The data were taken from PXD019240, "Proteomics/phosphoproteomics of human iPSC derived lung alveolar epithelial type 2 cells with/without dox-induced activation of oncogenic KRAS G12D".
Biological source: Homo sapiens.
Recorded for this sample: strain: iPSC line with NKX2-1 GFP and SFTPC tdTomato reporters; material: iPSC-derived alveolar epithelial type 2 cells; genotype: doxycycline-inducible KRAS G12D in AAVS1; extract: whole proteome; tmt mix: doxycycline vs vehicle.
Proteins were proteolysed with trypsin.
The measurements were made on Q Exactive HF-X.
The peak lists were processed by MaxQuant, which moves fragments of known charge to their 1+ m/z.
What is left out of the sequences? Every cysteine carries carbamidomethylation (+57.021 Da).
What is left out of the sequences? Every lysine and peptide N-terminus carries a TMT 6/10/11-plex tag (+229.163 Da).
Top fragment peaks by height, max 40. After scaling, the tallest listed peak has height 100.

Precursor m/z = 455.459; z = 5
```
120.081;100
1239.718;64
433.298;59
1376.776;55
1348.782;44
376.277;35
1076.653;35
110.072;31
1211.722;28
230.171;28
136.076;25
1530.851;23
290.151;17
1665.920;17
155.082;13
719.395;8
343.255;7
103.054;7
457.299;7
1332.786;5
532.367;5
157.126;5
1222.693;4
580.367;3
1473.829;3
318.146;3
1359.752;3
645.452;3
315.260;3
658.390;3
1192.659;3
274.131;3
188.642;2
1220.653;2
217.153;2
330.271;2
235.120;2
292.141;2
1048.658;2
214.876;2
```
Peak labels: 376.277 is y1+ +K | 188.642 is y1++ | 433.298 is y2+ +G | 217.153 is y2++ | 580.367 is y3+ +F | 343.255 is b1+ +I | 457.299 is b2+ +N | 719.395 is b4+ +FD | 1076.653 is b5+ +K | 1239.718 is b6+ +Y | 1376.776 is b7+ +H | 1473.829 is b8+ +P | 1530.851 is b9+ +G | 1222.693 is b6-NH3+ | 1359.752 is b7-NH3+ | 315.260 is a1+ | 1048.658 is a5+ | 1211.722 is a6+ | 1348.782 is a7+ | 155.082 is int. PG | 235.120 is int. HP | 292.141 is int. HPG | 318.146 is int. PGY | 658.390 is int. KYH | 110.072 is H immonium | 120.081 is F immonium | 136.076 is Y immonium | 230.171 is tag ion
Rank 1: INFDKYHPGYFGK
Reliability: 99%
Formula: C101[13C]12H164N21[15N]3O25 | Calculated mass: 2272.2613 Da | Matched intensity: 90% | Protein match: Large ribosomal subunit protein uL15 (RPL27A, P46776)